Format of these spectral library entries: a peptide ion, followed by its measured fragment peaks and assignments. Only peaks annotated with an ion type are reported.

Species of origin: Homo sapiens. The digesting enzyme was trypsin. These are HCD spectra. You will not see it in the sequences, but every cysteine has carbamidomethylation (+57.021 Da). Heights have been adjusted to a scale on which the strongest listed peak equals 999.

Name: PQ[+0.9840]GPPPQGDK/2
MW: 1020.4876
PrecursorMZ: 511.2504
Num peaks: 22
129.102 88 y1-H2O
147.113 57 y1
199.108 655 a2
227.103 439 b2
244.130 151 y2-H2O
252.134 100 int(GPP)
266.114 61 b3-H2O
283.141 47 int(PQG)
284.125 166 b3
319.162 91 y3
369.693 75 y7 2+
462.725 87 y9 2+
477.247 58 int(PPPQG)
495.220 61 int(PPQGD)
502.247 30 prec-H2O 2+
544.273 278 y5
641.326 577 y6
738.378 381 y7
777.389 66 y8-H2O
795.400 999 y8
906.430 180 y9-H2O
924.443 353 y9
Confidence: high, 99%